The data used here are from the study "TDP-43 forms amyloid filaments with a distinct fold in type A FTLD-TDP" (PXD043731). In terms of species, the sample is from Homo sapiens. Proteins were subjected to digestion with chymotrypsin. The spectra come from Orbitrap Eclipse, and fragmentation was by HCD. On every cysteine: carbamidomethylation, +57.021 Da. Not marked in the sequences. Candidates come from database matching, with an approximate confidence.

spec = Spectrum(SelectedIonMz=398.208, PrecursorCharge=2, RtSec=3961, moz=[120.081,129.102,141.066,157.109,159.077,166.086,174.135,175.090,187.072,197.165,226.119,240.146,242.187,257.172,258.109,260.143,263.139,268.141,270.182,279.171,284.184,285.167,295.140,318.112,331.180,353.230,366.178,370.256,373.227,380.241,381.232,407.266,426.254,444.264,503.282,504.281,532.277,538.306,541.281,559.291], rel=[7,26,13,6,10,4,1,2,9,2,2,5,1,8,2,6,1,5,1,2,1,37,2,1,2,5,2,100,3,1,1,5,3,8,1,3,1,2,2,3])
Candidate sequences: {"ADAMKLF": "90%"}
Chemical formula: C36H58N8O10S
Intensity explained: 14%
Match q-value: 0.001
From protein: NADH-ubiquinone oxidoreductase chain 1 (MT-ND1, P03886)
Position in protein: 50-56
Precursor neutral mass: 794.401 Da
Order not fixed by the main ion series: A1-D2
What each peak is: 159.077 is a2, 187.072 is b2, 120.081 is imm(F), 407.266 is y3, 166.086 is y1, 258.109 is b3, 538.306 is y4, 279.171 is y2